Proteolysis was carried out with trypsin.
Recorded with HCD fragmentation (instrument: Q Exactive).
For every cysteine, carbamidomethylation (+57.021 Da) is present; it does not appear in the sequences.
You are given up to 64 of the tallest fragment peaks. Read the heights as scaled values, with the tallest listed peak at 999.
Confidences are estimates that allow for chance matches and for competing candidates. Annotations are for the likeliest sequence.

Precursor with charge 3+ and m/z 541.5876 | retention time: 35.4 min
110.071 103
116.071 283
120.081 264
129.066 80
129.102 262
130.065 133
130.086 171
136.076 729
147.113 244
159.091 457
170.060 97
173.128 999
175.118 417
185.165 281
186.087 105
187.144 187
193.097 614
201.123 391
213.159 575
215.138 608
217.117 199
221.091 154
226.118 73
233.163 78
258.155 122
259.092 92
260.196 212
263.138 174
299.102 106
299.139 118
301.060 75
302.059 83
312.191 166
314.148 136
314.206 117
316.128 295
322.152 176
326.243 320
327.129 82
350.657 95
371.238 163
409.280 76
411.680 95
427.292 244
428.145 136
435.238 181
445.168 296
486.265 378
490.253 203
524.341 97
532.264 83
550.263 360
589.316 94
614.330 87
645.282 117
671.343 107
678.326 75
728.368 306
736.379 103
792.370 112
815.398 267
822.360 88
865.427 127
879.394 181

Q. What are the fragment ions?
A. 159.091 [imm(W)]; 173.128 [a2+]; 175.118 [y1+]; 201.123 [b2+]; 258.155 [y2-CH4SO+]; 322.152 [y2+]; 371.238 [y3-CH4SO+]; 435.238 [y3+]; 445.168 [internal-WEE]; 486.265 [y4-CH4SO+]; 550.263 [y4+]; 645.282 [b5+]; 671.343 [y6-CH4SO+]; 678.326 [y5+]; 728.368 [y7-CH4SO+]; 792.370 [y7+]; 815.398 [y8-CH4SO+]; 879.394 [y8+]

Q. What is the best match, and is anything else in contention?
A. TVWEEVSGGQDIM(+15.99)R (confident)